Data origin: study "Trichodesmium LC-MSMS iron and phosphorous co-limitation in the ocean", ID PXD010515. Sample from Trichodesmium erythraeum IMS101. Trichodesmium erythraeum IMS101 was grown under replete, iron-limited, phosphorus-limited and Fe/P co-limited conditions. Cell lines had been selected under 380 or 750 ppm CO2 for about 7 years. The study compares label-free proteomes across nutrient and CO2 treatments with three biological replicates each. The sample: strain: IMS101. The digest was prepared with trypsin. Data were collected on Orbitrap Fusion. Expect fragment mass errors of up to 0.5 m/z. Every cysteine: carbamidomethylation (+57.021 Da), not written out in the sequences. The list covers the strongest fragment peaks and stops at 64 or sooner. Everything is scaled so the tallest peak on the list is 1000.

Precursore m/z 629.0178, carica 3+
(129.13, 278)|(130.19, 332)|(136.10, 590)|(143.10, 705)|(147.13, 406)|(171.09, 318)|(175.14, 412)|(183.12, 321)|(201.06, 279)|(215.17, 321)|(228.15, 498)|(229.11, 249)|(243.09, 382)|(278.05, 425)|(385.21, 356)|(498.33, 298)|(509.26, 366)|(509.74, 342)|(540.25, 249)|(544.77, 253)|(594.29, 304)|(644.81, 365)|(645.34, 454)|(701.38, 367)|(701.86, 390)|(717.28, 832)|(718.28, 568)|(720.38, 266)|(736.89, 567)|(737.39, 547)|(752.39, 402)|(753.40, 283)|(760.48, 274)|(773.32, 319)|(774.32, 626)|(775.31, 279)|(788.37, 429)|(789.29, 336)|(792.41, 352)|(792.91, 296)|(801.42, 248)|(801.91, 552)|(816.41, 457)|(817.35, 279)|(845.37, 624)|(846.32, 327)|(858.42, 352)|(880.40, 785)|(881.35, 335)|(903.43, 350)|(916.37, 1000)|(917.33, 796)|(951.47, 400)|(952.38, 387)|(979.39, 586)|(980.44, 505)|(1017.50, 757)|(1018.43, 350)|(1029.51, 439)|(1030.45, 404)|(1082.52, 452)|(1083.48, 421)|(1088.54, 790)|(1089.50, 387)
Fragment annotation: y1 = 175.14, y6 = 752.39, y7 = 880.40, y8 = 1017.50, y8(2+) = 509.26, y9 = 1088.54, y9(2+) = 544.77, y10(2+) = 594.29, y11(2+) = 645.34, y12(2+) = 701.86, y13(2+) = 736.89, y14(2+) = 801.91, y15(2+) = 858.42, b2 = 171.09, a2 = 143.10, y14-17(2+) or y14-18(2+) = 792.91, y7+i = 881.35, y8+i = 1018.43, y9+i = 1089.50
ID: GILEALTVAHQNNVIHR
Assignment confidence: 99%
Elemental formula: C82H137N27O24
Mass error: -0.7 ppm
Matched intensity: 32%
Backbone bonds with an ion: 11 of 16
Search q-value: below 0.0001
Measured neutral mass: 1884.032 Da
Residues whose order the peaks leave open: G1-I2, N12-H16